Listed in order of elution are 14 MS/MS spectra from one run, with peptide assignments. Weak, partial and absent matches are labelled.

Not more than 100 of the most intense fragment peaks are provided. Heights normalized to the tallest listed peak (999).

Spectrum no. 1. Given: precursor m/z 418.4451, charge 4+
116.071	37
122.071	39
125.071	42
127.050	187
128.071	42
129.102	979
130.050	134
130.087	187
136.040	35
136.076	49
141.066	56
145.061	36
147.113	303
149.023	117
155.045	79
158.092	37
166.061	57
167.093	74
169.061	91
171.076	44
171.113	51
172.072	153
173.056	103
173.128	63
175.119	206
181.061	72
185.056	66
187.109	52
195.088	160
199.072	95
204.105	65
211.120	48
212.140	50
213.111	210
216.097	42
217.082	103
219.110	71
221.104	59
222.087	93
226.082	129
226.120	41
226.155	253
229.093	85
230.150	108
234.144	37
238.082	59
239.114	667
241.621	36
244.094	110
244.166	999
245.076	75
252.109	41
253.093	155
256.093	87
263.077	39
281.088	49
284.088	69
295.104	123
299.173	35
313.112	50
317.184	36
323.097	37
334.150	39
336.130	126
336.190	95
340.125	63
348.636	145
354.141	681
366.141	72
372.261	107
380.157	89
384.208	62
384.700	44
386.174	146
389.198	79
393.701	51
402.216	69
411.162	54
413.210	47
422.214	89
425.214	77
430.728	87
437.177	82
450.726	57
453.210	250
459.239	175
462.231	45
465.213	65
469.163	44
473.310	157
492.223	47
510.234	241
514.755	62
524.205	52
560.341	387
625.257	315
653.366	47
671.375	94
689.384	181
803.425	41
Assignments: {"129.102": "y1-H2O", "130.087": "y1-NH3", "145.061": "internal GD-CO", "147.113": "y1", "172.072": "internal GN", "173.056": "internal GD", "199.072": "internal ES-H2O", "211.120": "a2", "212.140": "internal TK-H2O", "216.097": "internal NE-CO", "217.082": "internal ES", "221.104": "b2-H2O", "226.082": "internal NE-H2O", "226.155": "y2-H2O", "229.093": "internal GGN", "230.150": "internal TK", "239.114": "b2", "244.094": "internal NE", "244.166": "y2", "245.076": "internal DE", "253.093": "internal HD", "299.173": "internal STK-H2O", "317.184": "internal STK", "336.130": "b3-H2O", "336.190": "y6-H2O++", "354.141": "b3", "372.261": "y3", "393.701": "y7-NH3++", "402.216": "y7++", "422.214": "y8-NH3++", "425.214": "a4", "430.728": "y8++", "450.726": "y9-NH3++", "453.210": "b4", "459.239": "y9++", "473.310": "y4", "492.223": "b5-H2O", "510.234": "b5", "514.755": "y10-H2O++", "560.341": "y5", "625.257": "b6", "671.375": "y6-H2O", "689.384": "y6", "803.425": "y7"}
Putative peptide: THDVGDEGGNESTKPK
Conf.: near certain

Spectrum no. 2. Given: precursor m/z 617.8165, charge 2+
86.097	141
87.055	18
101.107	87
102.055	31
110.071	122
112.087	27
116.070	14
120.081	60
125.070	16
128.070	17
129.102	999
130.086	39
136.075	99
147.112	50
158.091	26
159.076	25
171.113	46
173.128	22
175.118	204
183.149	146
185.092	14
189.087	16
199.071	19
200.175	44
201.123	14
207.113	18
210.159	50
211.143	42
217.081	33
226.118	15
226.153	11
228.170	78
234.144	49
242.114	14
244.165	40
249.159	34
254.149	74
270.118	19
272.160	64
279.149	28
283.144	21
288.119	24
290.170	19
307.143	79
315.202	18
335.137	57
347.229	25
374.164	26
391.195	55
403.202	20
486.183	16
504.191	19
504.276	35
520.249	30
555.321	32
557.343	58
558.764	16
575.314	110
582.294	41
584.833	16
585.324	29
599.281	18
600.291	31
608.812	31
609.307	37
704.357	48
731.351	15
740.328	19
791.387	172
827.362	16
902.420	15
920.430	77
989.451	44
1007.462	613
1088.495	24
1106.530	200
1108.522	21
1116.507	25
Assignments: {"86.097": "immonium L/I", "101.107": "a1", "102.055": "immonium E", "112.087": "immonium R-NH3", "158.091": "y1-NH3", "173.128": "internal IS-CO", "175.118": "y1", "189.087": "internal SE-CO", "199.071": "internal SE-H2O", "200.175": "a2", "201.123": "internal IS", "210.159": "b2-H2O", "211.143": "b2-NH3", "217.081": "internal SE", "228.170": "b2", "254.149": "internal AIS-H2O", "272.160": "internal AIS", "288.119": "internal SEA", "315.202": "b3", "374.164": "y3-NH3", "391.195": "y3", "504.276": "y4", "575.314": "y5", "608.812": "precursor-H2O++", "609.307": "precursor-NH3++", "704.357": "y6", "731.351": "b7", "791.387": "y7", "902.420": "y8-H2O", "920.430": "y8", "989.451": "y9-H2O", "1007.462": "y9", "1106.530": "y10"}
Putative peptide: KVSESEAISER
Conf.: near certain

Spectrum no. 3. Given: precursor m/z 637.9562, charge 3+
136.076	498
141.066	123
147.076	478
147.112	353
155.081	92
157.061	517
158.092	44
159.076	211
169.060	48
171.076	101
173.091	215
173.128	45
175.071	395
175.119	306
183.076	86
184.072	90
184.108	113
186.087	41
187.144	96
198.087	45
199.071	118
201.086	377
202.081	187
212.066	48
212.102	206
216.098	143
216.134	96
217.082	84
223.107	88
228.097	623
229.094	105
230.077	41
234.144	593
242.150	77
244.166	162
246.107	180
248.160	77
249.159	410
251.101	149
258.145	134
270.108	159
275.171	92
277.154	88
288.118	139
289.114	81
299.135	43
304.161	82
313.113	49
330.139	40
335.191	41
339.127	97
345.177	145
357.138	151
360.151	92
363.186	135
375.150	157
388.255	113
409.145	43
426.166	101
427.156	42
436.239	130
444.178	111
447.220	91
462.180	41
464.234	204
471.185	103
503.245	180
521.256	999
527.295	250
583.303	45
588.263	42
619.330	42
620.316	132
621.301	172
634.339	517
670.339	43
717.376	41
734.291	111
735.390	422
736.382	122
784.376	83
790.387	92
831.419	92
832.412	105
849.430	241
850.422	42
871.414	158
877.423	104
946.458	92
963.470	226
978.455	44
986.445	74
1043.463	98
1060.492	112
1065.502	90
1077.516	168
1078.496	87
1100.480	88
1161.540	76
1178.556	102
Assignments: {"141.066": "internal SA-H2O", "147.076": "a2", "147.112": "y1", "157.061": "b2-H2O", "158.092": "internal NA-CO", "159.076": "internal SA", "173.091": "y3-H2O++", "175.071": "b2", "183.076": "internal AE-H2O", "184.072": "internal SN-H2O", "186.087": "internal NA", "198.087": "internal TN-H2O", "199.071": "internal ES-H2O", "201.086": "internal AE", "202.081": "internal SN", "216.098": "internal TN", "216.134": "y2-H2O", "217.082": "internal ES", "228.097": "b3-H2O", "229.094": "internal NN", "234.144": "y2", "246.107": "b3", "270.108": "internal SAE-H2O", "288.118": "internal SAE", "330.139": "internal TNN", "345.177": "y3-H2O", "357.138": "b4-H2O", "360.151": "internal SSNA", "363.186": "y3", "375.150": "b4", "462.180": "b5", "464.234": "y4", "503.245": "y5-H2O", "521.256": "y5", "634.339": "y6", "717.376": "y7-H2O", "734.291": "b8", "735.390": "y7", "831.419": "y8-H2O", "849.430": "y8", "963.470": "y9", "1060.492": "y10-NH3", "1077.516": "y10", "1161.540": "y11-NH3", "1178.556": "y11"}
Putative peptide: SSAESSNATNNNTLGTESK
Conf.: near certain
Likely co-fragmented peptide: SSNNSNSFTSTK (2+, m/z 637.29): y2 248.160, b3 289.114, y3 335.191, y4 436.239, y5 583.303, y6 670.339, y8 871.414

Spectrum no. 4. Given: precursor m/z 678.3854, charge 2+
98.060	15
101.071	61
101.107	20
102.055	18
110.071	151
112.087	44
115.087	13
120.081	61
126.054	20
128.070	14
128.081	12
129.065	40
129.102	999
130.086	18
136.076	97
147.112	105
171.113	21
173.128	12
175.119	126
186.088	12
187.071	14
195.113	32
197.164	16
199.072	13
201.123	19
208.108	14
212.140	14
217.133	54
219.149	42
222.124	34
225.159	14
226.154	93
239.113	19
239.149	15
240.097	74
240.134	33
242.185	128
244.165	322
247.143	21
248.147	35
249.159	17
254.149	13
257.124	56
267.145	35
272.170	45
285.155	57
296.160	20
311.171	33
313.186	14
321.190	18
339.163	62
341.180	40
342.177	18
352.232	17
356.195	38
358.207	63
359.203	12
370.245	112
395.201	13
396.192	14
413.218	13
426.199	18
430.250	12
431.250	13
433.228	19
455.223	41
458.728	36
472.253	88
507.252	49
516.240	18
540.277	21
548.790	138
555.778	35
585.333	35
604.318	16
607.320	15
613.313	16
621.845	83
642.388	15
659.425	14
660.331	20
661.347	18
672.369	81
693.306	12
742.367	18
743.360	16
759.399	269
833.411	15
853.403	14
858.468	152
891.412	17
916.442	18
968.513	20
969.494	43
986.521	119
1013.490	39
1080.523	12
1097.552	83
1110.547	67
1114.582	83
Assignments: {"101.071": "immonium Q", "101.107": "immonium K", "129.102": "y1-H2O", "130.086": "y1-NH3", "147.112": "y1", "225.159": "b2-NH3", "226.154": "y2-H2O", "242.185": "b2", "244.165": "y2", "341.180": "y3-NH3", "342.177": "internal LNN", "352.232": "b3-H2O", "358.207": "y3", "370.245": "b3", "455.223": "y4-NH3", "472.253": "y4", "548.790": "y10-H2O++", "585.333": "y5", "621.845": "y11++", "672.369": "y6", "742.367": "y7-NH3", "759.399": "y7", "858.468": "y8", "968.513": "y9-H2O", "969.494": "y9-NH3", "986.521": "y9", "1097.552": "y10-NH3", "1114.582": "y10"}
Putative peptide: IKQQVSSLNNPK
Conf.: near certain

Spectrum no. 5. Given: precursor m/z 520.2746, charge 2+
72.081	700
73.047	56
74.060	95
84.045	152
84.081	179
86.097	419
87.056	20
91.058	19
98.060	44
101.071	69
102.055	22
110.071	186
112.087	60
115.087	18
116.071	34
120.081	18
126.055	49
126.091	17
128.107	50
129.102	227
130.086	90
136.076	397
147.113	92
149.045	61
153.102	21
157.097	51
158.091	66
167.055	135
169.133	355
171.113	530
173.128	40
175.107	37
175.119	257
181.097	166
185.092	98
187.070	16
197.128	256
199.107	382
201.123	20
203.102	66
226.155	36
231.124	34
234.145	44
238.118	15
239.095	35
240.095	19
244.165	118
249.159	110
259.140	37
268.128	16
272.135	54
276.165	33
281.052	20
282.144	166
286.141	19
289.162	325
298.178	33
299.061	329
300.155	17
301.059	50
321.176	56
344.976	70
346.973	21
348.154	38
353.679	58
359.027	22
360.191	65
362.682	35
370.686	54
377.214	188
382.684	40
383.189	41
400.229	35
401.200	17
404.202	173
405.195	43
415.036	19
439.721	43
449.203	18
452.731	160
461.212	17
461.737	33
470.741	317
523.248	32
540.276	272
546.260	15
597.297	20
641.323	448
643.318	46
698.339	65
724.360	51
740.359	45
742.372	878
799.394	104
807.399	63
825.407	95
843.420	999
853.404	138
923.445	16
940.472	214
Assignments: {"72.081": "immonium V", "74.060": "immonium T", "112.087": "immonium R-NH3", "136.076": "immonium Y", "158.091": "y1-NH3", "169.133": "a2", "171.113": "internal PT-CO", "175.107": "internal TT-CO", "175.119": "y1", "181.097": "internal PT-H2O", "185.092": "internal TT-H2O", "197.128": "b2", "199.107": "internal PT", "203.102": "internal TT", "259.140": "y2-NH3", "276.165": "y2", "282.144": "internal PTT-H2O", "298.178": "b3", "300.155": "internal PTT", "360.191": "y3-NH3", "362.682": "y6-H2O++", "377.214": "y3", "401.200": "internal PTTT", "461.737": "y8-H2O++", "470.741": "y8++", "523.248": "y4-NH3", "540.276": "y4", "641.323": "y5", "724.360": "y6-H2O", "742.372": "y6", "825.407": "y7-H2O", "843.420": "y7", "923.445": "y8-NH3", "940.472": "y8"}
Putative peptide: VPTTTYTTR
Conf.: near certain

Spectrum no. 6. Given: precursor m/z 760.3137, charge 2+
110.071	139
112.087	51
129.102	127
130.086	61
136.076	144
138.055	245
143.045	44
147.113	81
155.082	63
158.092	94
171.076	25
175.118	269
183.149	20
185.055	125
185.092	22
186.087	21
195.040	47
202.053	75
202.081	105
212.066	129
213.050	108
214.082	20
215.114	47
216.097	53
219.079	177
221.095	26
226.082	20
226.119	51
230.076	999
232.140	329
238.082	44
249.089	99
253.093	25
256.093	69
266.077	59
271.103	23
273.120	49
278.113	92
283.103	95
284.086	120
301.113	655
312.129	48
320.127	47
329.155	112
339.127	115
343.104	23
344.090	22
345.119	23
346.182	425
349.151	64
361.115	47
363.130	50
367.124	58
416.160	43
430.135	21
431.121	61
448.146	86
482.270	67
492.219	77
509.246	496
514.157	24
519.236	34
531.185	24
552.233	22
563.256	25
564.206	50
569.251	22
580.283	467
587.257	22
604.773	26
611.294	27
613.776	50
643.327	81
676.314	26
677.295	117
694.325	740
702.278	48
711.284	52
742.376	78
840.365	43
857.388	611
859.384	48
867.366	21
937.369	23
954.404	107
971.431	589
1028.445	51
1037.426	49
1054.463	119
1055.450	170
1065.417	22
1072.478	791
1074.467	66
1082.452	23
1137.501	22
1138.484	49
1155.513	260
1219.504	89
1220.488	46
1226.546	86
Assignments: {"112.087": "immonium R-NH3", "136.076": "immonium Y", "158.092": "y1-NH3", "175.118": "y1", "186.087": "internal NA", "202.081": "a2", "212.066": "b2-H2O", "213.050": "b2-NH3", "215.114": "y2-NH3", "216.097": "internal TN", "219.079": "internal AM[+15.9949]", "221.095": "internal M[+15.9949]T-CO", "230.076": "b2", "232.140": "y2", "249.089": "internal M[+15.9949]T", "273.120": "a3", "278.113": "internal NY", "283.103": "b3-H2O", "284.086": "b3-NH3", "301.113": "b3", "320.127": "internal AM[+15.9949]T", "329.155": "y3-NH3", "345.119": "internal M[+15.9949]TN-H2O", "346.182": "y3", "349.151": "internal YNA", "363.130": "internal M[+15.9949]TN", "430.135": "b4-H2O", "431.121": "b4-NH3", "448.146": "b4", "492.219": "y4-NH3", "509.246": "y4", "531.185": "b5-H2O", "563.256": "y5-NH3", "580.283": "y5", "677.295": "y6-NH3", "694.325": "y6", "840.365": "y7-NH3", "857.388": "y7", "954.404": "y8-NH3", "971.431": "y8", "1054.463": "y9-H2O", "1055.450": "y9-NH3", "1072.478": "y9", "1155.513": "y10-CH4SO", "1219.504": "y10", "1226.546": "y11-CH4SO"}
Putative peptide: DNAM[+15.9949]TNYNAYNGR
Conf.: near certain

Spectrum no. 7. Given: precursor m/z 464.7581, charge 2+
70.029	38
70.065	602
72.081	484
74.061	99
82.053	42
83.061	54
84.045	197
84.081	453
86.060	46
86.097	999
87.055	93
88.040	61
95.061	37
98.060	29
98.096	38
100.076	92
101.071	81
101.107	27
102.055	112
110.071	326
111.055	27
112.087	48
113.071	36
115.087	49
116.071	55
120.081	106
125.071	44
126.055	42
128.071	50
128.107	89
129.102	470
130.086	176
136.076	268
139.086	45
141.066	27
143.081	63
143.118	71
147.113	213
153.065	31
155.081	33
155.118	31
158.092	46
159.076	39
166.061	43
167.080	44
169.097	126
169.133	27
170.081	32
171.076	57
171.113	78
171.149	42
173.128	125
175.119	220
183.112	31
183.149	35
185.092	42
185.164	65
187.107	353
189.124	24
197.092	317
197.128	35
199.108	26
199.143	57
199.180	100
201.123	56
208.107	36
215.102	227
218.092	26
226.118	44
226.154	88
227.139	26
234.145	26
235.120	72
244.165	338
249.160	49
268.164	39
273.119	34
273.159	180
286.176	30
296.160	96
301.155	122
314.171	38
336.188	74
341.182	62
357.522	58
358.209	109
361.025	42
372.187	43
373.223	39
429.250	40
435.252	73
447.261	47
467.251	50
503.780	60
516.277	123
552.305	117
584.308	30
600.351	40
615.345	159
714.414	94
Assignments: {"70.065": "immonium P", "72.081": "immonium V", "84.081": "immonium K-NH3", "86.097": "immonium L/I", "87.055": "immonium N", "88.040": "immonium D", "101.107": "immonium K", "129.102": "y1-H2O", "130.086": "y1-NH3", "147.113": "y1", "187.107": "a2", "197.092": "b2-H2O", "215.102": "b2", "234.145": "y2", "268.164": "internal LGP", "286.176": "a3", "296.160": "b3-H2O", "314.171": "b3", "615.345": "y6", "714.414": "y7"}
Putative peptide: VDVNLGPSK
Conf.: likely

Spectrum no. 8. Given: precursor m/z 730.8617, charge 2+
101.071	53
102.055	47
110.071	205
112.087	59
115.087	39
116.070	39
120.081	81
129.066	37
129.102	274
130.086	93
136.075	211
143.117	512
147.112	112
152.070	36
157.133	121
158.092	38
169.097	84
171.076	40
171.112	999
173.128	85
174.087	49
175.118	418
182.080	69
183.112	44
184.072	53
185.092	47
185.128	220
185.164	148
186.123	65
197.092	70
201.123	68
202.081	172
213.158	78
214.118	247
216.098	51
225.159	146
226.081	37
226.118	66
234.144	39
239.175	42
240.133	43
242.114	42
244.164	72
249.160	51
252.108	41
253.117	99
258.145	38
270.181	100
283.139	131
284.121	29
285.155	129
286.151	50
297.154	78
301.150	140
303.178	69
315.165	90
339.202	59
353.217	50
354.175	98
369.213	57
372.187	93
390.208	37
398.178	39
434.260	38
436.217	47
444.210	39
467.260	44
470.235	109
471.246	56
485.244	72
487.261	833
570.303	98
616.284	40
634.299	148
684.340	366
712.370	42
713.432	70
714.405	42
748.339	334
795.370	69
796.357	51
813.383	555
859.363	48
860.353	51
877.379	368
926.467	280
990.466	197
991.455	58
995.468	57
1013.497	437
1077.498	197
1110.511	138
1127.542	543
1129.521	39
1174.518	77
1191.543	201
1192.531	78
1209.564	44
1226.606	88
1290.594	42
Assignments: {"101.071": "immonium Q", "102.055": "immonium E", "112.087": "immonium R-NH3", "143.117": "a2", "158.092": "y1-NH3", "171.112": "b2", "175.118": "y1", "270.181": "b3", "283.139": "internal VNS-H2O", "285.155": "internal AVN", "286.151": "y2-NH3", "297.154": "internal NSL-H2O", "301.150": "internal VNS", "303.178": "y2", "315.165": "internal NSL", "372.187": "internal AVNS", "390.208": "y3", "444.210": "internal NSLE", "470.235": "y4-NH3", "487.261": "y4", "616.284": "y5-H2O", "634.299": "y5", "684.340": "y6-CH4SO", "748.339": "y6", "813.383": "y7-CH4SO", "859.363": "y7-H2O", "860.353": "y7-NH3", "877.379": "y7", "926.467": "y8-CH4SO", "990.466": "y8", "1013.497": "y9-CH4SO", "1077.498": "y9", "1127.542": "y10-CH4SO", "1174.518": "y10-NH3", "1191.543": "y10", "1226.606": "y11-CH4SO"}
Putative peptide: VAVNSLENM[+15.9949]PSQR
Conf.: near certain

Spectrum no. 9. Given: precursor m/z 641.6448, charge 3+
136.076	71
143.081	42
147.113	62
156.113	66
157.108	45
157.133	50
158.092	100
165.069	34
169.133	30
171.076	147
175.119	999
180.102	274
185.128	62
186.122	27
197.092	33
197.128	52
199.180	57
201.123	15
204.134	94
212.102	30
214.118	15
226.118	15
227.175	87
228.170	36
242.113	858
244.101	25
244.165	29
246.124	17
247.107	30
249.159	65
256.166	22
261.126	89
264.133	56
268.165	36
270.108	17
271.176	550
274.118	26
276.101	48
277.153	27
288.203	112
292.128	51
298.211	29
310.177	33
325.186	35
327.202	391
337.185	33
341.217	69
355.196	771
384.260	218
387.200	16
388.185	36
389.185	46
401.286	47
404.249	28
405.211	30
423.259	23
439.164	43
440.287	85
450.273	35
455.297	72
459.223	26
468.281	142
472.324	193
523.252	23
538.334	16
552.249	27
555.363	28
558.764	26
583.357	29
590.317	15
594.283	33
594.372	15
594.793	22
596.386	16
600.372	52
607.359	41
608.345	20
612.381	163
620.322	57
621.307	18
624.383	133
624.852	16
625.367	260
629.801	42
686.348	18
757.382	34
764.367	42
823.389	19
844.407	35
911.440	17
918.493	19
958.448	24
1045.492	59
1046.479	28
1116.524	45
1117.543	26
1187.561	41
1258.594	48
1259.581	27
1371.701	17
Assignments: {"136.076": "immonium Y", "147.113": "y1", "186.122": "y2-H2O", "197.128": "b2-CH4SO", "204.134": "y2", "261.126": "b2", "325.186": "b3-CH4SO", "389.185": "b3", "404.249": "y4", "523.252": "y10++", "552.249": "b4", "558.764": "y11++", "594.283": "y12++", "620.322": "y6", "629.801": "y13++", "686.348": "y14++", "757.382": "y7", "823.389": "y16-NH3++", "844.407": "y8", "958.448": "y9", "1045.492": "y10", "1116.524": "y11", "1187.561": "y12", "1258.594": "y13", "1371.701": "y14"}
Putative peptide: IM[+15.9949]QYIAAASNSHSESIGK
Conf.: very likely

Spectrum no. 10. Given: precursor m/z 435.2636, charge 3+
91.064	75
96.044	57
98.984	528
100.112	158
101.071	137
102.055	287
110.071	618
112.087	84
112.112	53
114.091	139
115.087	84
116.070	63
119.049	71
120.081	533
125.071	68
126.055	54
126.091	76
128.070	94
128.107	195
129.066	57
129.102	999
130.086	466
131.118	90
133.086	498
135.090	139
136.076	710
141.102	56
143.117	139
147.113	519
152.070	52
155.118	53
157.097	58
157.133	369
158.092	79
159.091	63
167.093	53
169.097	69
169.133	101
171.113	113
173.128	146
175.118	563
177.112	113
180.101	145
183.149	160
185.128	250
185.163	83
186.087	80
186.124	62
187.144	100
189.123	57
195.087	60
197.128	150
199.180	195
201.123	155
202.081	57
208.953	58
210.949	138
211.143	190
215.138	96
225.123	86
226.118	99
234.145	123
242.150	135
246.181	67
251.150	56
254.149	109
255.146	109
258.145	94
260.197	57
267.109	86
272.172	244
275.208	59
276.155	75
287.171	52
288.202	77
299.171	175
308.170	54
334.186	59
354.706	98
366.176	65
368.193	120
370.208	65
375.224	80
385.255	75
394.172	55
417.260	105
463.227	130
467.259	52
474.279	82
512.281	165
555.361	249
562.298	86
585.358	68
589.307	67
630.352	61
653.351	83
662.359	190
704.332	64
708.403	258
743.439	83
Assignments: {"101.071": "immonium Q", "102.055": "immonium E", "110.071": "immonium H", "129.102": "y1-H2O", "130.086": "y1-NH3", "147.113": "y1", "157.133": "a2", "185.128": "b2", "246.181": "y2", "354.706": "y6++", "375.224": "y3", "512.281": "y4", "708.403": "y6"}
Putative peptide: IALQGIPVHEVK
Conf.: near certain

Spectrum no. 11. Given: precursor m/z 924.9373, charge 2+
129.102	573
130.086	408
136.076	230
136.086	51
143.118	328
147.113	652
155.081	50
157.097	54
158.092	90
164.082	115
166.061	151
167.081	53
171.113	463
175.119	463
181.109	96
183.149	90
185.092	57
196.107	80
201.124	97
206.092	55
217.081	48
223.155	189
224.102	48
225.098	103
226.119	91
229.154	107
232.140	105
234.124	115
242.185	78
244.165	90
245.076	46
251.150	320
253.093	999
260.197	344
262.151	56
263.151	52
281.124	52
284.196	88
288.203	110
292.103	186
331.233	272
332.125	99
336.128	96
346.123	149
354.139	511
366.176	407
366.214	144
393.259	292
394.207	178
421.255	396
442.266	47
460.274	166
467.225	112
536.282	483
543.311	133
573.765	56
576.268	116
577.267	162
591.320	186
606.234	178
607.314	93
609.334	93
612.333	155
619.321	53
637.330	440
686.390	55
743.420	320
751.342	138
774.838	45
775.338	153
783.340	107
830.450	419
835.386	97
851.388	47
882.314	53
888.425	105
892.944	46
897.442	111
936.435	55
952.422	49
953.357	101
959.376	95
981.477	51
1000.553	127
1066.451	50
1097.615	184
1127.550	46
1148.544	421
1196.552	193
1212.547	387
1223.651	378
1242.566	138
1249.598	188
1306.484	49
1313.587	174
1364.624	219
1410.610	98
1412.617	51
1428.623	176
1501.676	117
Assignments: {"129.102": "y1-H2O", "130.086": "y1-NH3", "136.076": "immonium Y", "143.118": "a2", "147.113": "y1", "171.113": "b2", "242.185": "y2-H2O", "260.197": "y2", "284.196": "b3", "331.233": "y3", "336.128": "internal HDT-H2O", "346.123": "internal TED", "354.139": "internal HDT", "366.176": "internal IHD", "393.259": "a4", "421.255": "b4", "442.266": "y4-H2O", "460.274": "y4", "467.225": "internal IHDT", "536.282": "b5", "543.311": "y5-CH4SO", "607.314": "y5", "609.334": "a6", "619.321": "b6-H2O", "637.330": "b6", "751.342": "y13-CH4SO++", "774.838": "y13-NH3++", "783.340": "y13++", "851.388": "y7", "888.425": "y8-CH4SO", "897.442": "b8", "952.422": "y8", "1127.550": "b10", "1148.544": "y10-CH4SO", "1212.547": "y10", "1242.566": "b11", "1249.598": "y11-CH4SO", "1313.587": "y11", "1364.624": "y12-CH4SO", "1410.610": "y12-H2O", "1428.623": "y12", "1501.676": "y13-CH4SO"}
Putative peptide: AVIHDTPYTEDM[+15.9949]EALK
Conf.: near certain

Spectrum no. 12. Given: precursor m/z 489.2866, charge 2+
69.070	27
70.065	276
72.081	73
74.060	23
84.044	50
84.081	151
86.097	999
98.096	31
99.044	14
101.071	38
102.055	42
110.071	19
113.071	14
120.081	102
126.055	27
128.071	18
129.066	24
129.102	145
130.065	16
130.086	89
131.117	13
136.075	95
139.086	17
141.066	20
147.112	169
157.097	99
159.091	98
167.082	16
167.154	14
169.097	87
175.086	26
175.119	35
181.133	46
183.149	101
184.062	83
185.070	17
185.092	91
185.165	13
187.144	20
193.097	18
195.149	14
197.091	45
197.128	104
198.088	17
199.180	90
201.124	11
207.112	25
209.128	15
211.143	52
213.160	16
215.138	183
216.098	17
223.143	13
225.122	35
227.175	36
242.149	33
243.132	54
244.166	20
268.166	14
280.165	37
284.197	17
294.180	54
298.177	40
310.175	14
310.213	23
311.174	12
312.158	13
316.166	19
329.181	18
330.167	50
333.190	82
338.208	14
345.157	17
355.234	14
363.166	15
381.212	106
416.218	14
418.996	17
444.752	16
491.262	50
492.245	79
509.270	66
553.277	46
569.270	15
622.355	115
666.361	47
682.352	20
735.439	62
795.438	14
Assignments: {"84.044": "immonium E-H2O", "84.081": "immonium K-NH3", "86.097": "immonium L/I", "101.071": "immonium Q", "102.055": "a1", "120.081": "immonium F", "129.102": "y1-H2O", "130.086": "y1-NH3", "147.112": "y1", "198.088": "internal QS-H2O", "199.180": "internal LI-CO", "215.138": "a2", "216.098": "internal QS", "225.122": "b2-H2O", "227.175": "internal LI", "242.149": "internal IQ", "243.132": "b2", "294.180": "y2", "329.181": "internal IQS", "338.208": "b3-H2O", "345.157": "internal QSF-H2O", "355.234": "internal IIQ", "363.166": "internal QSF", "381.212": "y3", "491.262": "y4-H2O", "492.245": "y4-NH3", "509.270": "y4", "622.355": "y5", "735.439": "y6"}
Putative peptide: ELIIQSFK
Conf.: near certain

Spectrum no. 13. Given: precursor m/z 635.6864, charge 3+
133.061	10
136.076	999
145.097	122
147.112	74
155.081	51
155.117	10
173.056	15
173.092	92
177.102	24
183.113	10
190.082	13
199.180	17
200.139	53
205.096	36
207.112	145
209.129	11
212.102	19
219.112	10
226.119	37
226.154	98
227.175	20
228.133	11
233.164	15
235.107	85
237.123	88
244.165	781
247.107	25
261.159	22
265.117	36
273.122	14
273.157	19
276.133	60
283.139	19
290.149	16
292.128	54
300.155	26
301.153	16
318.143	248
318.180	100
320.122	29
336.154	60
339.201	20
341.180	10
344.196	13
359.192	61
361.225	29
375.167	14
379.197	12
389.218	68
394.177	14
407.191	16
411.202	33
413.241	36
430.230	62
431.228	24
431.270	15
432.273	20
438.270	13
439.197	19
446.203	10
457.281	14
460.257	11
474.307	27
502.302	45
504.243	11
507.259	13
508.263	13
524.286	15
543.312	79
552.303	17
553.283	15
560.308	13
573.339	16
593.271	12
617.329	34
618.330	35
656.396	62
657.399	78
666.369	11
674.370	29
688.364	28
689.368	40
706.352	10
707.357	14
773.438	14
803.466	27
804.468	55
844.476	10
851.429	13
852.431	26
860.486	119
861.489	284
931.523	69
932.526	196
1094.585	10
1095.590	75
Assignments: {"147.112": "y1", "200.139": "a2", "228.133": "b2", "674.370": "y6", "773.438": "y7", "844.476": "y8"}
Putative peptide: NIPQIVNPNAAVGVEELK
Conf.: very likely

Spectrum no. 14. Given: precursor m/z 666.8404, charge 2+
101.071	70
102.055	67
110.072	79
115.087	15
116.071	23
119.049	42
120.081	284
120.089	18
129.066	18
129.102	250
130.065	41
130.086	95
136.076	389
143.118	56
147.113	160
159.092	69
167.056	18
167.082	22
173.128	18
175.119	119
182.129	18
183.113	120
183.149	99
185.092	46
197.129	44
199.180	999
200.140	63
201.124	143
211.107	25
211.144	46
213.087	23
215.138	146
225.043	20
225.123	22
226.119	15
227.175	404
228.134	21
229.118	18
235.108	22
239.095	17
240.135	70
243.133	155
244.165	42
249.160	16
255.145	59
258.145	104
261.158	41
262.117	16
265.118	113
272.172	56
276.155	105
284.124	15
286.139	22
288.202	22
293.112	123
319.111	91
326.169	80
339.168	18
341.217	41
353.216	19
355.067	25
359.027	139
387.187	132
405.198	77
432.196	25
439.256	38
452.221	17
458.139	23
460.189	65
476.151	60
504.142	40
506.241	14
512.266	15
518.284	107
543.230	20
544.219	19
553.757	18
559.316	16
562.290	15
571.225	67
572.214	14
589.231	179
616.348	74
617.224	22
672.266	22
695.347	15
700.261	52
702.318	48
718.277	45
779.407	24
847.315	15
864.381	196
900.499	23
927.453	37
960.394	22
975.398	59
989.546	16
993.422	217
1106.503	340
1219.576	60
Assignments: {"102.055": "immonium E", "120.081": "immonium F", "129.102": "y1-H2O", "130.086": "y1-NH3", "136.076": "immonium Y", "147.113": "y1", "199.180": "a2", "227.175": "b2", "553.757": "y8++", "993.422": "y7", "1106.503": "y8", "1219.576": "y9"}
Putative peptide: LLLYYEDEFK
Conf.: likely
Runners-up: LLLYYEDFEK (long shot)
These differ by one swap of neighbours.

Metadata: Source species: Saccharomyces cerevisiae. The sample: material: purified Dot1p protein (gel band). For digestion, trypsin was used. What were the spectra measured on? Q Exactive HF.